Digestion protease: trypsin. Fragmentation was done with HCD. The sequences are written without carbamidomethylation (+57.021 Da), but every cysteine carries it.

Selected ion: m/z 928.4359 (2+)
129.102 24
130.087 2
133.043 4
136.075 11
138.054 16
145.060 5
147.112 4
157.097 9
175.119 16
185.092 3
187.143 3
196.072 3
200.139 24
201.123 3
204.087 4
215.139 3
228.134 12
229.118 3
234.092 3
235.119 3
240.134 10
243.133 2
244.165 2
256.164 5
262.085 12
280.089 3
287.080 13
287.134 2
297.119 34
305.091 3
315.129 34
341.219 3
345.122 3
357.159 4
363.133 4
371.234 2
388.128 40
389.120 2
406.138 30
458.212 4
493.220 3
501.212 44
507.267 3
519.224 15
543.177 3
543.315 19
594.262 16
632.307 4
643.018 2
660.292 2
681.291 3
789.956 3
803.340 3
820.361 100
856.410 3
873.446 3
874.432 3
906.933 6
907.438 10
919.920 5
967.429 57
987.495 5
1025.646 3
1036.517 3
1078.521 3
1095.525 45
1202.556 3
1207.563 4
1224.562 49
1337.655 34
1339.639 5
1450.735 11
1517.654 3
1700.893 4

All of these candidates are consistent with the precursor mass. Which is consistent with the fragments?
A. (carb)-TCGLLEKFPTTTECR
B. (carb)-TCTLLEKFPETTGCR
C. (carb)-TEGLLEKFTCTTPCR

Final answer: B, (carb)-TCTLLEKFPETTGCR. A count of matched b and y ions gives 4 for A, 16 for B and 3 for C.

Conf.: firm, 99%
Annotation:
133.043  imm(C(cam))
145.060  b1
175.119  y1
187.143  int(TL-CO)
215.139  int(TL)
234.092  int(CT-CO)
243.133  int(LE)
262.085  int(CT)
287.080  b2-H2O
305.091  b2
388.128  b3-H2O
406.138  b3
493.220  y4
501.212  b4-H2O
519.224  b4
594.262  y5
632.307  b5
803.340  y7-NH3
820.361  y7
856.410  y14++
919.920  prec-NH3++
967.429  y8
1036.517  b8
1095.525  y9
1224.562  y10
1337.655  y11
1450.735  y12